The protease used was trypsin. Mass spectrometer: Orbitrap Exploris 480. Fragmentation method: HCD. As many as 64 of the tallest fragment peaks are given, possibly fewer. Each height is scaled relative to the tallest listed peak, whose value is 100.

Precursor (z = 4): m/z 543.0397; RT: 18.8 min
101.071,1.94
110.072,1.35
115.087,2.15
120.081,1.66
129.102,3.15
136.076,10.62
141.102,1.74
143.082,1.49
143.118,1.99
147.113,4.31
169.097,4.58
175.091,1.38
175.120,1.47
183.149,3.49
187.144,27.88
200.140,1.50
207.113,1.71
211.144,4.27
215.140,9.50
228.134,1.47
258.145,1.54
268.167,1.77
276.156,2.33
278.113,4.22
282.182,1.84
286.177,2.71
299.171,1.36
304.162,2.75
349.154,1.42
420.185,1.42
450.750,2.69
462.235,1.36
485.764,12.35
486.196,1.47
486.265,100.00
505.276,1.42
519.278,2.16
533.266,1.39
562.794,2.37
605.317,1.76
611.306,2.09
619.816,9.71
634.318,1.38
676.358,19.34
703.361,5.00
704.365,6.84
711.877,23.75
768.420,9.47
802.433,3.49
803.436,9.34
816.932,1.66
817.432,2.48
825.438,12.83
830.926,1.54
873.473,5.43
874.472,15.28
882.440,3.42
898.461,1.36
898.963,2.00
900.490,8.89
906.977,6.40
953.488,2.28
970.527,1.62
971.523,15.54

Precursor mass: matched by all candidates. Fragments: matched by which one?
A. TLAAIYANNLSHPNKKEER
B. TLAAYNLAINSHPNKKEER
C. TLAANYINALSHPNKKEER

Answer: B

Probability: 99%
Assignments: y(1) (175.120), y(2) (304.162), y(6) (803.436), y(7) (900.490), y(7)^2 (450.750), y(8)^2 (519.278), y(9)^2 (562.794), y(10)^2 (619.816), y(11)^2 (676.358), y(12)^2 (711.877), y(13)^2 (768.420), y(14)^2 (825.438), y(15)^2 (906.977), b(2) (215.140), b(3) (286.177), b(6) (634.318), y(10)-NH3^2 (611.306), y(12)-NH3^2 (703.361), y(14)-NH3^2 (816.932), y(15)-NH3^2 (898.461), b(3)-H2O (268.167), a(2) (187.144), AA-CO internal (115.087), AA internal (143.082), NL-CO internal (200.140), NL internal (228.134), KE internal (258.145), YN internal (278.113), NLA internal (299.171), AYN internal (349.154), AAYN internal (420.185), AYNL internal (462.235), immonium H (110.072), immonium Y (136.076), y(14)-NH3^2 isotope (817.432), y(15)-NH3^2 isotope (898.963)
Apparently also in the isolation window: IPAVQEAVEK, 2+, precursor 542.31. Ions: y(1) (147.113), b(2) (211.144), y(2) (276.156), b(3) (282.182), y(7) (802.433), y(8) (873.473), y(9) (970.527)